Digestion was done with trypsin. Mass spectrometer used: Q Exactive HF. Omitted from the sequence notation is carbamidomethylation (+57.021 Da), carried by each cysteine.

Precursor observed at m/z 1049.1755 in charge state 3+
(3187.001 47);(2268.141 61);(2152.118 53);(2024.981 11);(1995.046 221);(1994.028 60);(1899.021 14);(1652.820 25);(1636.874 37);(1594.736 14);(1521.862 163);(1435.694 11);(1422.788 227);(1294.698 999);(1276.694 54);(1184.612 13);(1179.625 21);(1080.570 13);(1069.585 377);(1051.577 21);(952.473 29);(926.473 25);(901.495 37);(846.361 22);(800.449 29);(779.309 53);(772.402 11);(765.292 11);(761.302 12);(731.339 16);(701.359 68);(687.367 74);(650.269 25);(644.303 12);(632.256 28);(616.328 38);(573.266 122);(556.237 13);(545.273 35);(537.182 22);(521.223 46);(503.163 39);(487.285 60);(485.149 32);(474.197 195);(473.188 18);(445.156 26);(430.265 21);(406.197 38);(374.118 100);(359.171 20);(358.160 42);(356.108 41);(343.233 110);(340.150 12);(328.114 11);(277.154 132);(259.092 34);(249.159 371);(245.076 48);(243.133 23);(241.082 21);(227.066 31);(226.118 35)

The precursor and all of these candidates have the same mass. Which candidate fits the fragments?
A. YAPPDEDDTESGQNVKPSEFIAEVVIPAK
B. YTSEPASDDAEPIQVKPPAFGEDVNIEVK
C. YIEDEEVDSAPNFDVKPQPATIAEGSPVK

Select C (YIEDEEVDSAPNFDVKPQPATIAEGSPVK).

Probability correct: 0.99
Annotation:
  343.233 y3
  430.265 y4
  487.285 y5
  616.328 y6
  687.367 y7
  800.449 y8
  901.495 y9
  1069.585 y11
  1294.698 y13
  1422.788 y14
  1521.862 y15
  1636.874 y16
  1995.046 y19
  2268.141 y22
  277.154 b2
  406.197 b3
  521.223 b4
  650.269 b5
  779.309 b6
  1051.577 y11-H2O
  1179.625 y12-H2O
  1276.694 y13-H2O
  632.256 b5-H2O
  761.302 b6-H2O
  249.159 a2
  226.118 internal PQ
  227.066 internal ED-H2O
  241.082 internal EE-H2O
  243.133 internal IE
  245.076 internal ED
  259.092 internal EE
  340.150 internal IED-H2O
  356.108 internal EDE-H2O
  358.160 internal IED
  359.171 internal PNF
  374.118 internal EDE
  473.188 internal DEEV
  474.197 internal PNFD
  503.163 internal EDEE
  573.266 internal PNFDV
  701.359 internal PNFDVK